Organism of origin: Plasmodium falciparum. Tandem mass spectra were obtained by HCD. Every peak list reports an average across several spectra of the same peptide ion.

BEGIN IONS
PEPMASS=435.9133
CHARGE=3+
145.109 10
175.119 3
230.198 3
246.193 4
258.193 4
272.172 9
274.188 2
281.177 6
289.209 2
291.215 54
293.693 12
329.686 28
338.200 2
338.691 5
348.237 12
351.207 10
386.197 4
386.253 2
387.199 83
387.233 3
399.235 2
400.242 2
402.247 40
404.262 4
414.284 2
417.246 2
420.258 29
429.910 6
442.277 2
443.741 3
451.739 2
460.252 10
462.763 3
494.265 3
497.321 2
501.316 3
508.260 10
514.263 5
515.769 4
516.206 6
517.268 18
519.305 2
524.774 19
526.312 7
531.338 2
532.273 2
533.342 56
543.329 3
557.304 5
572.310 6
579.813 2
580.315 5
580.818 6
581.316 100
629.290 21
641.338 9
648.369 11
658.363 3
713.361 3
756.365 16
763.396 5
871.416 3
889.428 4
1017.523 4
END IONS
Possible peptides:
1. [iTRAQ4plex]-LERDDLEK[iTRAQ4plex], probability 0.99
Modifications: an iTRAQ 4-plex tag on the N-terminus and an iTRAQ 4-plex tag on K8 | Calculated monoisotopic mass: 1304.7180 Da | Matched intensity: 61% | Cleavages seen: 7 of 7
Labelled peaks: b5²⁺ = 387.199; y3 = 533.342; y1 = 291.215; y2-H2O = 402.247; y2 = 420.258; b4²⁺ = 329.686; y7²⁺ = 524.774; b5-NH3 = 756.365; y4 = 648.369; cleaved tag = 145.109; b7²⁺ = 508.260; y6²⁺ = 460.252; b4-NH3 = 641.338; b3²⁺ = 272.172; b3-NH3 = 526.312; int(ERDD) = 516.206; prec-H2O³⁺ = 429.910; y5 = 763.396; y7-H2O²⁺ = 515.769; b1 = 258.193; b4 = 658.363; a1 = 230.198; b2 = 387.233; b6²⁺ = 443.741; y6-NH3²⁺ = 451.739; y1-NH3 = 274.188